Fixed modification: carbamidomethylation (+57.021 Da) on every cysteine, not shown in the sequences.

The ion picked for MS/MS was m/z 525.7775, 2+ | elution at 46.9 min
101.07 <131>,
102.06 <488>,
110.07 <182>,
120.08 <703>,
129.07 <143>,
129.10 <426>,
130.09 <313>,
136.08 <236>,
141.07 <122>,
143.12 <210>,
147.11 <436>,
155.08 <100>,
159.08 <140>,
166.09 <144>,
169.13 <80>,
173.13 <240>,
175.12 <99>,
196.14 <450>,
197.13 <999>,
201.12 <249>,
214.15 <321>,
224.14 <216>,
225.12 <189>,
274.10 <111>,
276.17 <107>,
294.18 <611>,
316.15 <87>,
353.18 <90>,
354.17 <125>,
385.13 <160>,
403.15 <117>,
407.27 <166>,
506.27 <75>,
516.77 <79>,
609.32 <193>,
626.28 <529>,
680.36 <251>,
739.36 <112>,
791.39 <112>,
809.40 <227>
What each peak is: 147.11 -> y1 +K; 294.18 -> y2 +F; 407.27 -> y3 +I; 609.32 -> y5 +SD; 680.36 -> y6 +A; 809.40 -> y7 +E; 129.10 -> y1-H2O; 130.09 -> y1-NH3; 276.17 -> y2-H2O; 791.39 -> y7-H2O; 224.14 -> b2-H2O; 225.12 -> b2-NH3; 353.18 -> b3-H2O; 354.17 -> b3-NH3; 626.28 -> b6-H2O; 739.36 -> b7-H2O; 101.07 -> a1; 214.15 -> a2; 516.77 -> prec-H2O^2; 141.07 -> int. AS-H2O; 159.08 -> int. AS; 274.10 -> int. ASD; 316.15 -> int. SDI; 403.15 -> int. EASD; 102.06 -> Imm-E; 120.08 -> Imm-F
What it could be:
#1 QLEASDIFK (99%)
PTMs: none
Molecular formula: C47H75N11O16
Intensity explained: 66%
Bond coverage: 6 of 8

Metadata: The specimen is from Synechococcus elongatus PCC 7942 = FACHB-805. The sample: strain: PCC 7942; material: isolated thylakoid membranes; genotype: wild type; medium: BG11; treatment: growth light (40 µmol photons m-2 s-1); time: 14 days. Protease used: trypsin. Run on Q Exactive.